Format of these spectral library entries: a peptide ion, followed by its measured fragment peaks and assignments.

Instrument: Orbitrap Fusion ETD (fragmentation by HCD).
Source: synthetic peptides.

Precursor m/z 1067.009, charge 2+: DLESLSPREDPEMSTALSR
110.164 <2>
118.555 <21>
118.565 <3>
118.610 <10>
171.948 <2>
175.119 <8> = y1
178.216 <12>
201.123 <3> = a2
205.248 <2>
229.118 <6> = b2
245.125 <2> = y2-17
262.152 <2> = y2
276.245 <2>
300.620 <2>
313.648 <2>
335.782 <1>
358.161 <3> = b3
358.209 <2> = y3-17
427.181 <2> = b4-18
736.343 <3> = y13-17(2+)
744.857 <6> = y13(2+)
765.396 <8> = y7
788.370 <3> = y14(2+)
879.922 <3>
888.433 <24> = y16(2+)
974.465 <2> = y9-17
991.486 <100> = y9
1009.496 <56> = y18(2+)
1027.500 <10> = b9
1044.993 <3>
1049.501 <3>
1051.997 <12>
1058.008 <32> = p-18(2+)
1070.542 <2>
1106.501 <3> = y10
1142.531 <77> = b10
1368.622 <3> = b12
1471.686 <6> = y13-17
1558.723 <3> = y14-17
Conf.: 0.99